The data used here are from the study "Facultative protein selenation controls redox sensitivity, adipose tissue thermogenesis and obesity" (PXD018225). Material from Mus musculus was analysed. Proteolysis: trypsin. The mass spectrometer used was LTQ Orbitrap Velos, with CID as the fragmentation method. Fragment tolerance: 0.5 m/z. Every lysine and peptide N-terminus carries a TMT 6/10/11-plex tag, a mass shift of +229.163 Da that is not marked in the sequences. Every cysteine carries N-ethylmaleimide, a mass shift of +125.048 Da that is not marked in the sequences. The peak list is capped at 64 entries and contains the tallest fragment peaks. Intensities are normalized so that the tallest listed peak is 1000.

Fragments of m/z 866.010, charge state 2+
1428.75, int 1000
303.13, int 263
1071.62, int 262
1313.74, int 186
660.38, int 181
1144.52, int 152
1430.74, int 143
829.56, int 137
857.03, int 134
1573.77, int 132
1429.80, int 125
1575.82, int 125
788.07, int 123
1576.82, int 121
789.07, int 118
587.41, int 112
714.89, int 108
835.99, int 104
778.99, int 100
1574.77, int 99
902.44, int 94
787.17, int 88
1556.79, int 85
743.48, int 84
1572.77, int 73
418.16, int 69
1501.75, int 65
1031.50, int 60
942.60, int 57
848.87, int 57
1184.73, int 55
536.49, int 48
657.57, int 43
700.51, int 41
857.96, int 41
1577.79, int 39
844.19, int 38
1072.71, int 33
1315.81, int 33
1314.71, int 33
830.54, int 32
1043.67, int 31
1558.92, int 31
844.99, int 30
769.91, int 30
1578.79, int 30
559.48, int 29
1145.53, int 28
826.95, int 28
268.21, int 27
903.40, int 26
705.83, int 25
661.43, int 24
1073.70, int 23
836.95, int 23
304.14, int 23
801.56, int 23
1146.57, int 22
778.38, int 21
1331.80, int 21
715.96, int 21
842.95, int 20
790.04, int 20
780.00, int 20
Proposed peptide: KLELELEDGAR (0.99)
Theoretical neutral mass: 1729.9980 Da
Share of listed intensity explained: 65%
Source protein: ATP synthase subunit C lysine N-methyltransferase (Atpsckmt, Q9D1Z3)
Protein positions: 167-177
Species: Mus musculus
Residues whose order the peaks leave open: none
Ion assignments: y3 at 303.13 | y4 at 418.16 | a1 at 559.48 | b1 at 587.41 | y6 at 660.38 | y6+i at 661.43 | b2 at 700.51 | b8(2+) at 714.89 | b9(2+) at 743.48 | b10(2+) at 778.99 | a3 at 801.56 | b3 at 829.56 | b3+i at 830.54 | precursor-H2O(2+) at 857.03 | y8 at 902.44 | y8+i at 903.40 | b4 at 942.60 | y9 at 1031.50 | a5 at 1043.67 | b5 at 1071.62 | b5+i at 1072.71 | y10 at 1144.52 | y10+i at 1145.53 | b6 at 1184.73 | b7 at 1313.74 | b7+i at 1314.71 | b8 at 1428.75 | b8+i at 1429.80 | b10 at 1556.79